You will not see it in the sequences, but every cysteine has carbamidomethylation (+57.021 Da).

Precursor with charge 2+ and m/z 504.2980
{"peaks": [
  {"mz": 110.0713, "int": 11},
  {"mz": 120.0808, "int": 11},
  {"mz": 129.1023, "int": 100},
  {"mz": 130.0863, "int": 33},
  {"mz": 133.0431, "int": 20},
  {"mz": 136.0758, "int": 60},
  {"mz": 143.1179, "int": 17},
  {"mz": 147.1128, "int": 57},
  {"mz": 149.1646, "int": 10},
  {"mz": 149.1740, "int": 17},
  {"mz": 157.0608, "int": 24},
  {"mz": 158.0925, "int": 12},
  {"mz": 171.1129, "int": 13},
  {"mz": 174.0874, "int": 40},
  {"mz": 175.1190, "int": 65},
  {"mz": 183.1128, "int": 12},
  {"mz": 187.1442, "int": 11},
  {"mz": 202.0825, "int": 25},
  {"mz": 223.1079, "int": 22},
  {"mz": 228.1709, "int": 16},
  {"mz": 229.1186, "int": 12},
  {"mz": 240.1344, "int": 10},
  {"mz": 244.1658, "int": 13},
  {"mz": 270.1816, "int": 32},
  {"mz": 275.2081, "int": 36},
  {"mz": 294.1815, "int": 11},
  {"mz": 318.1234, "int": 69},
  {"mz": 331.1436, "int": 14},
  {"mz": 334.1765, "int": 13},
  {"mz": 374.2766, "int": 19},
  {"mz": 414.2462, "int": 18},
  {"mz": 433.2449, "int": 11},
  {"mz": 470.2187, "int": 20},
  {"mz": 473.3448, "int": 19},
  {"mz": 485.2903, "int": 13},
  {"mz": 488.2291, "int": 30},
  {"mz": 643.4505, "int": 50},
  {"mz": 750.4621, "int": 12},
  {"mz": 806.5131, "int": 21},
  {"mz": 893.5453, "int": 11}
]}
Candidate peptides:
1) NSYGIVVKK [0.99]
Formula: C46H78N12O13 | Theoretical neutral mass: 1006.5811 Da | Mass error: +0.3 ppm | Protein's organism: Fusobacterium nucleatum | Precursor neutral mass: 1006.581 Da
Peaks accounted for: y1-H2O (129.1023), y1-NH3 (130.0863), Imm-Y (136.0758), y1 (147.1128), a2 (174.0874), b2 (202.0825), internal GIV (270.1816), y2 (275.2081), internal YGI (334.1765), y3 (374.2766), internal YGIV (433.2449), y4 (473.3448), y6 (643.4505), y7 (806.5131), y8 (893.5453)

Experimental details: Species of origin: Fusobacterium nucleatum subsp. nucleatum ATCC 23726. Digestion: trypsin. Measured on Orbitrap Fusion (HCD).